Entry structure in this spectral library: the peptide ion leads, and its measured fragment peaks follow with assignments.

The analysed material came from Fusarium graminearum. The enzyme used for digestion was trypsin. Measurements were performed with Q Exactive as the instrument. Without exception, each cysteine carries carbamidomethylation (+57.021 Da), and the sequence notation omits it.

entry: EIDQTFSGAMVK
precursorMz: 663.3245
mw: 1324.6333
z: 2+
mass/charge|Abund|assignment
92.29|8.6|
101.07|7.7|imm. Q
102.06|7.3|a1
104.05|6.4|imm. M
110.07|3.7|
120.08|15.9|imm. F
129.07|14.2|int. GA
129.10|8.2|y1-H2O
130.09|11.2|y1-NH3
133.06|17.3|
136.08|3.6|
147.11|24.9|y1
170.12|6.0|
175.12|3.3|
197.13|40.9|
212.10|4.3|int. QT-H2O
213.09|4.8|
215.14|100.0|a2
216.10|3.3|int. SGA
225.12|19.5|b2-H2O
226.08|3.8|
227.07|6.6|
230.11|4.2|int. QT
243.13|10.4|b2
244.09|21.2|int. DQ
246.18|13.7|y2
260.11|4.9|int. GAM
263.10|6.9|
310.10|6.2|
327.13|8.2|int. DQT-H2O
340.15|17.4|b3-H2O
345.14|6.1|int. DQT
347.14|5.8|int. SGAM
357.18|9.1|int. IDQ
359.18|3.6|int. GAMV
363.16|4.5|int. FSGA
377.22|14.2|y3
418.21|5.5|
446.21|9.8|
448.26|6.6|y4
475.74|3.4|y9-H2O++
505.28|18.2|y5
551.25|8.7|
569.26|5.1|b5-H2O
575.25|3.7|
577.24|4.1|
587.27|3.3|b5
592.31|37.1|y6
636.32|3.1|
671.39|4.5|
690.29|3.2|
698.32|4.5|
707.30|3.3|
735.38|5.5|
739.38|34.3|y7
740.38|10.7|
840.43|40.2|y8
898.50|4.2|
950.48|3.2|y9-H2O
951.47|11.2|y9-NH3
952.46|5.1|
968.48|6.9|y9
1066.49|5.1|y10-NH3
1083.51|35.9|y10
Posterior probability: 0.99

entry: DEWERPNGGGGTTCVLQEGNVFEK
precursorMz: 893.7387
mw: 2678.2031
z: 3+
mass/charge|Abund|assignment
217.08|12.0|a2
232.11|12.6|int. CV-CO
242.15|12.6|int. LQ
245.08|18.9|b2
258.15|19.8|y2-H2O
260.11|11.3|int. CV
276.16|24.2|y2
288.20|8.1|
301.11|10.9|int. EGN
423.22|72.5|y3
431.16|8.4|b3
466.73|13.6|y8-H2O++
511.22|24.5|
522.29|19.5|y4
560.20|9.1|b4
606.27|12.2|
628.77|20.0|b12++
636.34|9.9|y5
661.28|18.3|
670.29|26.2|b13-H2O++
679.30|10.5|b13++
693.36|73.0|y6
695.80|14.1|
696.29|14.3|
704.80|22.6|
716.30|60.1|b5
750.31|11.4|b14-H2O++
754.34|10.5|
759.31|10.5|b14++
800.33|8.6|b15-NH3++
804.39|13.9|y7-H2O
822.40|85.7|y7
865.39|8.2|b16++
927.40|19.4|b7
932.46|15.0|y8-H2O
933.44|68.8|y8-NH3
950.46|56.7|y8
984.42|9.5|b8
994.45|9.8|
1018.49|9.5|
1029.50|8.0|
1041.45|17.9|b9
1063.54|100.0|y9
1095.50|8.0|
1098.46|19.8|b10
1155.49|27.4|b11
1162.61|30.2|y10
1165.56|9.5|
1212.51|7.9|
1228.55|13.3|a12
1256.53|24.8|b12
1322.65|20.0|y11
1329.58|9.0|a13
1339.58|14.8|b13-H2O
1357.58|25.0|b13
1426.60|23.8|
1483.65|8.3|
1517.62|18.1|b14
1588.70|19.2|
1589.68|15.3|
1616.68|27.5|b15
1701.75|9.7|
1729.79|19.4|b16
1730.76|17.5|
Posterior probability: 0.99

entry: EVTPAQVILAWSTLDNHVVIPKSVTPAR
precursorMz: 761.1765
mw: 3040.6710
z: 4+
mass/charge|Abund|assignment
211.11|12.3|b2-H2O
213.16|8.1|int. VI
226.15|17.2|int. PK
228.14|6.3|int. QV
229.12|30.0|b2
297.16|64.6|int. PAQ
299.17|7.6|int. AQV
312.16|24.6|b3-H2O
330.17|10.7|b3
343.21|10.6|y3
368.23|12.5|
396.23|47.9|int. PAQV
398.20|7.1|int. TPAQ
412.26|6.7|int. AQVI
428.26|16.7|y8++
444.26|11.6|y4
493.26|6.8|
509.31|24.4|int. PAQVI
543.33|9.5|y5
610.36|6.5|int. PKSVTP
622.39|15.7|int. PAQVIL
630.36|39.6|y6
668.70|9.0|
674.04|11.5|y18+++
693.43|18.3|
698.05|10.5|
707.37|8.3|b7-H2O
709.41|17.1|y13++
725.38|6.2|b7
758.44|14.3|y7
766.93|12.4|y14++
767.44|20.0|
794.47|7.8|
823.47|18.6|y15++
838.47|8.6|b8
855.51|100.0|y8
857.50|7.7|
866.45|7.9|
873.99|27.3|y16++
874.50|32.6|
900.00|6.4|
917.52|56.7|y17++
968.59|23.7|y9
979.53|12.1|
985.52|7.0|
993.64|10.4|
1002.04|11.7|y18-NH3++
1010.56|50.0|y18++
1037.57|10.2|b19++
1046.08|38.0|y19++
1046.58|60.0|y19++ iso1
1067.66|51.8|y10
1102.62|32.6|y20++
1159.17|24.1|y21++
1159.66|31.8|
1165.61|6.7|
1166.72|16.0|y11
1208.71|7.3|y22++
1209.20|21.6|
1236.64|12.7|
1304.79|7.7|
1349.71|8.9|
1350.73|11.3|
1417.85|6.5|y13
Posterior probability: 0.99

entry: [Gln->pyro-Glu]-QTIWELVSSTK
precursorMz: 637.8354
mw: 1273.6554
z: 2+
mass/charge|Abund|assignment
92.29|2.5|
120.08|7.5|
129.10|10.0|y1-H2O
130.07|8.6|
130.09|5.2|y1-NH3
132.08|6.4|
136.08|1.9|
141.10|4.2|
147.11|15.8|y1
159.09|100.0|imm. W
170.06|13.6|
185.09|1.7|a2
185.16|2.7|int. LV-CO
187.09|9.7|
187.11|1.7|
199.07|2.3|
213.09|2.3|b2
213.16|3.0|int. LV
215.14|2.6|int. TI
216.10|5.9|
225.10|2.3|
230.15|3.1|y2-H2O
243.14|3.9|int. EL
244.17|2.2|
248.16|15.3|y2
258.11|1.8|
272.18|4.0|int. IW-CO
280.17|3.8|
288.13|5.7|int. WE-CO
298.18|4.3|a3
299.10|14.2|
300.17|5.3|int. IW
308.16|6.8|b3-H2O
316.13|32.5|int. WE
316.16|2.4|
324.19|1.8|int. ELV-H2O
326.17|1.7|b3
335.19|17.5|y3
341.22|1.8|
342.20|2.6|int. ELV
386.20|2.2|
395.19|2.3|
404.21|2.5|y4-H2O
411.23|1.9|
412.19|1.9|
422.23|57.3|y4
429.21|9.2|int. IWE
457.74|4.2|
466.74|13.0|y8-NH3++
484.26|13.5|a4
485.27|2.1|
512.25|36.7|b4
521.29|36.1|y5
524.24|1.8|
616.36|2.1|y6-H2O
623.28|1.8|
634.38|48.2|y6
641.29|11.8|b5
727.39|2.3|
745.41|11.7|y7-H2O
754.38|2.1|b6
763.42|53.9|y7
913.48|2.4|
949.50|27.4|y8
Posterior probability: 0.99